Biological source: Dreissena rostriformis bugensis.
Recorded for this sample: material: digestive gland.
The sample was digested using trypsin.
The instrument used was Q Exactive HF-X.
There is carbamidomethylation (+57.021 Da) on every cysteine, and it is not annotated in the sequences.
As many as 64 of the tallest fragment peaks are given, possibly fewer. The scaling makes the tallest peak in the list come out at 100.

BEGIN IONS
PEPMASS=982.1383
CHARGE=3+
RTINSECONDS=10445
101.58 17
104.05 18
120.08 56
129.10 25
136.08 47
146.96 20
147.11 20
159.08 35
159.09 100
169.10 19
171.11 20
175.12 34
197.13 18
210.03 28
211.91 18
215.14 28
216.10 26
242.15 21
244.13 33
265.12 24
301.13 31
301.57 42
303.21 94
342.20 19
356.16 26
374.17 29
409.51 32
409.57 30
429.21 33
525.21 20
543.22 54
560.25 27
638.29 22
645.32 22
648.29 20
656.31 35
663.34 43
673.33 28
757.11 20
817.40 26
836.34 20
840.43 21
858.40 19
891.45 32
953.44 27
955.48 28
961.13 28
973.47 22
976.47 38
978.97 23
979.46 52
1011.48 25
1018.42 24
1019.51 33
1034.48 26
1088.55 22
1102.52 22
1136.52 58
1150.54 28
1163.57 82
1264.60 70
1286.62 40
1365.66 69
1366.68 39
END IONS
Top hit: TGTNWLWEIMTM(ox)ITSGSQEVSASDKR
Estimated probability: 0.55
Could also be: TGTNWLWEIM(ox)TMITSGSQEVSASDKR, probability 0.35
Source protein: Sulfotransferase domain-containing protein (DPMN_008044, A0A9D4RZ88)
Observed mass: 2943.393 Da
Peak identities for the leading candidate:
| m/z | ion |
|---|---|
| 159.09 | imm(W) |
| 303.21 | y2 |
| 1163.57 | y11 |
| 1136.52 | y20++ |
| 543.22 | b5-NH3 |
| 663.34 | y6 |
| 976.47 | precursor-NH3+++ |
| 656.31 | b6-NH3 |
| 159.08 | b2 |
| 175.12 | y1 |
| 1019.51 | y9 |
| 429.21 | int. LWE |
| 244.13 | int. DK |
| 891.45 | y8 |
| 301.13 | int. NW |
| 374.17 | b4 |
| 673.33 | b6 |
| 215.14 | int. IT |
| 560.25 | b5 |
| 356.16 | b4-H2O |
| 1034.48 | y19-H2O++ |
| 216.10 | int. TN |
| 978.97 | y18++ |
| 645.32 | y6-H2O |
| 1088.55 | y10-H2O |
| 197.13 | int. IT-H2O |
| 104.05 | imm(M) |